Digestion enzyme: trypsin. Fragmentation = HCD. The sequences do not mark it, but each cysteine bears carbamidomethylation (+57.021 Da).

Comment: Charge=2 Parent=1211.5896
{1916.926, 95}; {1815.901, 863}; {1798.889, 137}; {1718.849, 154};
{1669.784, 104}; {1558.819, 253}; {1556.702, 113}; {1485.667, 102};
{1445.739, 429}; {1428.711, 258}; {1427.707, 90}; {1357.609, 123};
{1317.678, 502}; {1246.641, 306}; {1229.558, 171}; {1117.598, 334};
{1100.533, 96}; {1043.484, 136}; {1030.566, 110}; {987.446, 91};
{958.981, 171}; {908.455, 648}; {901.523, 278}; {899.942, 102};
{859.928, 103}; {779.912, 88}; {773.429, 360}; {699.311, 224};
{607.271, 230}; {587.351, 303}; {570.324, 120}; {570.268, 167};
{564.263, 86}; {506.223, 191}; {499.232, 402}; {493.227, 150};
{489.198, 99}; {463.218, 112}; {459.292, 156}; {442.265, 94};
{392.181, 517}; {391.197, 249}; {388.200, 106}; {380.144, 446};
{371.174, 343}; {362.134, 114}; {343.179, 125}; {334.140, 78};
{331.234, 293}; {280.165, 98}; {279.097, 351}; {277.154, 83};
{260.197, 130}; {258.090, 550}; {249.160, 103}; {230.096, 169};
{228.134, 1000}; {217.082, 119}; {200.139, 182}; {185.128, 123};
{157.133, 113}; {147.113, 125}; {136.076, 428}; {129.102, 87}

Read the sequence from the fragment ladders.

Taking the precursor at m/z 1211.5896 with its charge of 2+, we get a neutral mass of 2421.165 Da.

The y ions, taken from the C-terminus, build up from water plus a proton (19.018):
y1 147.113: +128.095 = K
y2 260.197: +113.084 = L/I
y3 331.234: +71.037 = A
y4 459.292: +128.058 = Q
y5 587.351: +128.059 = Q
y6 773.429: +186.078 = W
y7 901.523: +128.094 = K
y8 1030.566: +129.043 = E
y9 1117.598: +87.032 = S
y10 1246.641: +129.043 = E
y11 1317.678: +71.037 = A
y12 1445.739: +128.061 = Q
y13 1558.819: +113.080 = L/I
y14 1718.849: +160.030 = C(+57.02)
y15 1815.901: +97.052 = P
Whole peptide (MH+) minus the last y ion: 606.27 = an unread stretch

b-ion ladder, read starting at the N-terminus, from a single proton (1.007):
b2 228.134: +227.127 = a gap (could be A + R, or L/I + N, or Q + V, in either order)
b3 391.197: +163.063 = Y
b4 506.223: +115.026 = D
b5 607.271: +101.048 = T

Combined: {227.127}YDTPCLQAESEKWQQALK. These steps give only the mass of each gap. Each L may be isoleucine.

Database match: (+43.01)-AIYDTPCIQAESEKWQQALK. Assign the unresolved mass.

The gap of 227.127 is (+43.01)-AI, calculated 227.127.
Its calculated mass is 2421.163 Da, and the precursor gives 2421.165.

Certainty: confident, 99%
Peak identities: 129.102 = y1-H2O, 136.076 = imm. Y, 147.113 = y1, 157.133 = int(AL-CO), 185.128 = int(AL), 200.139 = a2, 217.082 = int(DT), 228.134 = b2, 230.096 = int(PC-CO), 249.160 = int(IY-CO), 258.090 = int(PC), 260.197 = y2, 277.154 = int(IY), 279.097 = int(YD), 331.234 = y3, 362.134 = int(YDT-H2O), 371.174 = int(PCI), 380.144 = int(YDT), 391.197 = b3, 392.181 = int(IYD), 442.265 = y4-NH3, 459.292 = y4, 493.227 = int(IYDT), 499.232 = int(PCIQ), 506.223 = b4, 570.268 = int(PCIQA), 570.324 = y5-NH3, 587.351 = y5, 607.271 = b5, 699.311 = int(PCIQAE), 773.429 = y6, 779.912 = y13²⁺, 859.928 = y14²⁺, 899.942 = y15-NH3²⁺, 901.523 = y7, 908.455 = y15²⁺, 958.981 = y16²⁺, 1030.566 = y8, 1117.598 = y9, 1246.641 = y10, 1317.678 = y11, 1428.711 = y12-NH3, 1445.739 = y12, 1558.819 = y13, 1718.849 = y14, 1798.889 = y15-NH3, 1815.901 = y15